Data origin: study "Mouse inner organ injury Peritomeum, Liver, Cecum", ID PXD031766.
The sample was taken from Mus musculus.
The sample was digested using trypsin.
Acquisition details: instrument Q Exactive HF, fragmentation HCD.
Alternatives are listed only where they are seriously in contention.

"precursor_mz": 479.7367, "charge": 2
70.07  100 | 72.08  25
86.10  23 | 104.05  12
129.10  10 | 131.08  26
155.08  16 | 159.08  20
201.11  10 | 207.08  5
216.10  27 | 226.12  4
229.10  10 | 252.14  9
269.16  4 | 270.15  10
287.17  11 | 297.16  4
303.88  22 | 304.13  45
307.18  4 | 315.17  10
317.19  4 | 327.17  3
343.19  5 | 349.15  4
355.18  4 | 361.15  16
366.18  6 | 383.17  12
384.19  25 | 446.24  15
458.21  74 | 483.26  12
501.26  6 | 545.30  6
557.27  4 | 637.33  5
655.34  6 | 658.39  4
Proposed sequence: SAGVSVPGPMG
Probability: 99%
Alternatives: none
Mods: none; Monoisotopic mass: 957.4590 Da; Intensity explained: 79%; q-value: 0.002; Precursor neutral mass: 957.459 Da; Peptide ends: one end was not made by the enzyme
Peak labels: y2 at 207.08 | y3 at 304.13 | y4 at 361.15 | y5 at 458.21 | y6 at 557.27 | b2 at 159.08 | b3 at 216.10 | b4 at 315.17 | b6 at 501.26 | b8 at 655.34 | b4-H2O at 297.16 | b5-H2O at 384.19 | b6-H2O at 483.26 | b8-H2O at 637.33 | a2 at 131.08 | a4 at 287.17 | int PG at 155.08 | int PM-CO at 201.11 | int PM at 229.10 | int PGP at 252.14 | int PGPM at 383.17 | P immonium at 70.07 | V immonium at 72.08 | M immonium at 104.05